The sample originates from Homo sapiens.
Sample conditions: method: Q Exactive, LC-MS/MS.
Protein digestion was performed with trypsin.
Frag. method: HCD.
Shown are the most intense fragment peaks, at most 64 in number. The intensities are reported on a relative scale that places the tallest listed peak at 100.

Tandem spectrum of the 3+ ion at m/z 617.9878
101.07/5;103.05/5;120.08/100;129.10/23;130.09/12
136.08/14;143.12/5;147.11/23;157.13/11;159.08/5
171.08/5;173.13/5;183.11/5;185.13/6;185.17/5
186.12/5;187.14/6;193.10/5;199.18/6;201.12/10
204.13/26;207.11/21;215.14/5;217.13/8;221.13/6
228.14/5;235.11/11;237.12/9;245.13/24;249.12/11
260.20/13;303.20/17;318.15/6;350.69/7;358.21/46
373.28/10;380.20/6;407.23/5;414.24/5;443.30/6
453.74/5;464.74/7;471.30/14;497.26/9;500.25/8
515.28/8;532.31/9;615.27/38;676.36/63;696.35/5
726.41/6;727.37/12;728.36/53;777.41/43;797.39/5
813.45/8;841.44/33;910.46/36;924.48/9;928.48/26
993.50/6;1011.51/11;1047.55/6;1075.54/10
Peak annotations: 147.11 [y1], 204.13 [y2], 303.20 [y3], 532.31 [y5], 676.36 [y7], 777.41 [y8], 924.48 [y9], 1011.51 [y10], 500.25 [b4], 615.27 [b5], 728.36 [b6], 841.44 [b7], 928.48 [b8], 464.74 [b8++], 1075.54 [b9], 129.10 [y1-H2O], 130.09 [y1-NH3], 186.12 [y2-H2O], 414.24 [y4-NH3], 380.20 [y8-H2O++], 453.74 [y9-H2O++], 993.50 [y10-H2O], 497.26 [y10-H2O++], 910.46 [b8-H2O], 813.45 [a7], 1047.55 [a9], 159.08 [internal TG], 173.13 [internal LS-CO], 183.11 [internal LS-H2O], 201.12 [internal LS], 207.11 [internal SF-CO], 221.13 [internal FT-CO], 228.14 [internal QV], 235.11 [internal SF], 249.12 [internal FT], 101.07 [immonium Q], 120.08 [immonium F]
Suggested sequence: DERVN[+0.9840]LLSFTGSTQVGK
Confidence in the match: very high, 99%
Modifications: deamidation on N5 | Elemental formula: C79H130N22O29 | Theoretical neutral mass: 1850.9374 Da | Source protein: Alpha-aminoadipic semialdehyde dehydrogenase (ALDH7A1, P49419) | Protein's organism: Homo sapiens | Precursor neutral mass: 1850.942 Da